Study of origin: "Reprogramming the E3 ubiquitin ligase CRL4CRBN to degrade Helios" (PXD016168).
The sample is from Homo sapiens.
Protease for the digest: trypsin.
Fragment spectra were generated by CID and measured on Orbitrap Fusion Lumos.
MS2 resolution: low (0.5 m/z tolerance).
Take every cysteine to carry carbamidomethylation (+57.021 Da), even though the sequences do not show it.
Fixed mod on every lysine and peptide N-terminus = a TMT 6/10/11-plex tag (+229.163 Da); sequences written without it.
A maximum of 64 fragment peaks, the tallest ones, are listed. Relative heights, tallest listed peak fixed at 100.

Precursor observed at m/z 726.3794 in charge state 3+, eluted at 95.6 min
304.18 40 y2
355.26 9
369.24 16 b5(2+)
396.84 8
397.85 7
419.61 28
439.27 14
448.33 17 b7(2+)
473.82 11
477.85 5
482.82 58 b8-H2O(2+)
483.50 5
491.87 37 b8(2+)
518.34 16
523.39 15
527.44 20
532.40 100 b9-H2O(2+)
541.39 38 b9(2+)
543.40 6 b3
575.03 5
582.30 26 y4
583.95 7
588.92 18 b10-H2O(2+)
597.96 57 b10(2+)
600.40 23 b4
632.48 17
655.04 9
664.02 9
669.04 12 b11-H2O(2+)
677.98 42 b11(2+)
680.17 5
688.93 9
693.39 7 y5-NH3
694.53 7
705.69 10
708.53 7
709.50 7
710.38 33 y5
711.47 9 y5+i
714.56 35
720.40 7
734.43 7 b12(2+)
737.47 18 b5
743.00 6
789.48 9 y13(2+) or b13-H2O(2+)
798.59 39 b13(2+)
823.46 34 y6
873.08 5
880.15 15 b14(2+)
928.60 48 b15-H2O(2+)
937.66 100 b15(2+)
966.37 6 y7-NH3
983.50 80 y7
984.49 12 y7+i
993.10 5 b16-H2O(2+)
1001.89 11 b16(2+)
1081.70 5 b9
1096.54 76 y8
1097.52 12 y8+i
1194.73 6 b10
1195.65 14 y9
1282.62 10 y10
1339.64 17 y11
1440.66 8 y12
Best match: VLTGHTGSVLCLQYDER
Probability: 99%
Monoisotopic mass: 2176.1149 Da | Precursor mass error: +0.7 ppm | Explained intensity: 79% | Observed mass: 2176.116 Da | Order taken from the database: V1-T3